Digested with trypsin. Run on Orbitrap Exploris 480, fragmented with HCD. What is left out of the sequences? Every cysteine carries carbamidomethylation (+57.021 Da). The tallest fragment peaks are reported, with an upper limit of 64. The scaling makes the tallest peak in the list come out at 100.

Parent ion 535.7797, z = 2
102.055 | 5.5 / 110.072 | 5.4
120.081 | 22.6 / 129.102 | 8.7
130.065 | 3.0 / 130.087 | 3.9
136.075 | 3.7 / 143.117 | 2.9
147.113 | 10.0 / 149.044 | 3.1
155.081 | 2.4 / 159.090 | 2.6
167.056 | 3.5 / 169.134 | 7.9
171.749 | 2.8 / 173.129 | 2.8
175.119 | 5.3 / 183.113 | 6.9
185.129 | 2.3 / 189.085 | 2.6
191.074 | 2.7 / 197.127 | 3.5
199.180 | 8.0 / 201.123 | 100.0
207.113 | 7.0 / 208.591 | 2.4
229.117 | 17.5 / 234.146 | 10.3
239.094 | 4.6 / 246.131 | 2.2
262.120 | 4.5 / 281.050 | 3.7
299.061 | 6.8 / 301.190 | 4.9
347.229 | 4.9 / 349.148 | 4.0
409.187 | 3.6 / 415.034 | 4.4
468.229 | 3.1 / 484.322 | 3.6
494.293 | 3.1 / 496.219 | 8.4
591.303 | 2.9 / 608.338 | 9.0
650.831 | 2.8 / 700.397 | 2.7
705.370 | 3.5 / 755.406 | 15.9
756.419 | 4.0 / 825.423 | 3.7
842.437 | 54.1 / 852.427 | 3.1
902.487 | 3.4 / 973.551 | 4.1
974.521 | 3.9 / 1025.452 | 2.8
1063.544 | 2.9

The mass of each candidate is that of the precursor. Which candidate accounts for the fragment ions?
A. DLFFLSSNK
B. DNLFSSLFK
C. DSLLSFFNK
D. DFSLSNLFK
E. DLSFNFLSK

Option: E; peptide: DLSFNFLSK.

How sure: 99%
Annotated peaks:
120.081	imm. F
129.102	y1-H2O
130.087	y1-NH3
147.113	y1
201.123	a2
229.117	b2
234.146	y2
262.120	int FN
347.229	y3
349.148	int SFN
409.187	int FNF
494.293	y4
496.219	int SFNF
591.303	y5-NH3
608.338	y5
755.406	y6
825.423	y7-NH3
842.437	y7